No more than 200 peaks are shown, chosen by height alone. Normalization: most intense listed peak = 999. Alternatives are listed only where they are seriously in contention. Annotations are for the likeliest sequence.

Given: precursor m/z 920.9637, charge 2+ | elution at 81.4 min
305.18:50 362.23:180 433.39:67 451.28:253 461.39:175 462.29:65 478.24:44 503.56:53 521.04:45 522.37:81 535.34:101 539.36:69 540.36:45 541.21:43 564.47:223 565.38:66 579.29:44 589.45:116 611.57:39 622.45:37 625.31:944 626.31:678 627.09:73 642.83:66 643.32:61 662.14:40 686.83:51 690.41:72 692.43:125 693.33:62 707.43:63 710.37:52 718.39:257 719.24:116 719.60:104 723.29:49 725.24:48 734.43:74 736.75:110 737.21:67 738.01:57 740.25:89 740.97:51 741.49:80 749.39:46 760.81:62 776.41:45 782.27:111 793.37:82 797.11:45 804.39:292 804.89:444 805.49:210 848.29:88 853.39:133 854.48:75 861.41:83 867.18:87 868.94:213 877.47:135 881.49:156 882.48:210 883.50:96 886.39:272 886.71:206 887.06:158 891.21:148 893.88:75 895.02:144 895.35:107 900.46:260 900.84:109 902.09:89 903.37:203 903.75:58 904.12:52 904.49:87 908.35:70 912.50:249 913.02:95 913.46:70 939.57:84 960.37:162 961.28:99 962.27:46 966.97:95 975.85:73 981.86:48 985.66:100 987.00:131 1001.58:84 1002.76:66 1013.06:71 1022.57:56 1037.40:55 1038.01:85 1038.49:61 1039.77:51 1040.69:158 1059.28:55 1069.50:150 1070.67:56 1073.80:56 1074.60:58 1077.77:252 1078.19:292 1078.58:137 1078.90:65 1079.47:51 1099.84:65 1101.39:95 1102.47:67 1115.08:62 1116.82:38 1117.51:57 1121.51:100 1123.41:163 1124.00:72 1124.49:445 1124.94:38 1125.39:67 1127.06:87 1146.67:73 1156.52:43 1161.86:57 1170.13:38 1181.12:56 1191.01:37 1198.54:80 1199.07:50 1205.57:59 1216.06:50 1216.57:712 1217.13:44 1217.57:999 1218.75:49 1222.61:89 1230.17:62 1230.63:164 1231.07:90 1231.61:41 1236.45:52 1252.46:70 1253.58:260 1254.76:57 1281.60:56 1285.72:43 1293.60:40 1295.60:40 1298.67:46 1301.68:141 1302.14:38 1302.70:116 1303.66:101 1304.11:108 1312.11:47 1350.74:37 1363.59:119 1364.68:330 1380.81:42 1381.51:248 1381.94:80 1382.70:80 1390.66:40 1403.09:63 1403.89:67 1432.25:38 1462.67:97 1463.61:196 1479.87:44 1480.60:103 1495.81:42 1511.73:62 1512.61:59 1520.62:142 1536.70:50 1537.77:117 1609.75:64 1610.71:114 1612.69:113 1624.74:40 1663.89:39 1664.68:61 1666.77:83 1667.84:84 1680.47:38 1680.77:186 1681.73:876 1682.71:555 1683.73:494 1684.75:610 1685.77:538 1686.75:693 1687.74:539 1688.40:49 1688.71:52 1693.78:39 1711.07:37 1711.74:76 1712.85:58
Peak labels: y4 (478.24), y5 (625.31), y7 (903.37), y8 (960.37), y9 (1123.41), y10 (1252.46), b1 (362.23), b2 (461.39), b3 (589.45), b4 (718.39), b5 (881.49), b7 (1101.39), b8 (1216.57), b9 (1363.59), b10 (1462.67), b12 (1666.77), y2-NH3 (305.18), y6-NH3 (723.29), y7-NH3 (886.39), b8-H2O (1198.54), a2 (433.39), a4 (690.41), a5 (853.39), y6 or y12++ (740.25), b2 isotope (462.29), b4 isotope (719.24), y8 isotope (961.28), b7 isotope (1102.47), b12 isotope (1667.84)
Assignment: [+304.2071]-GVQEYGYDFVGFR
Reliability: secure, 99%
Mods: a TMTpro tag on the N-terminus | Calculated mass: 1839.9116 Da | Precursor mass error: +0.7 ppm | Explained intensity: 19% | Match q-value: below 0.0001 | Taxon: Streptomyces formicae | Neutral mass: 1839.913 Da | Order not fixed by the main ion series: G11-F12

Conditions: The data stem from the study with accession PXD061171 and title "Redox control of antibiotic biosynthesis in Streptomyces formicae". The material is from Streptomyces formicae. Proteins were proteolysed with trypsin. Spectra were acquired by CID fragmentation; the instrument was Orbitrap Eclipse. Fragments were measured at unit resolution, so match them within 0.5 m/z.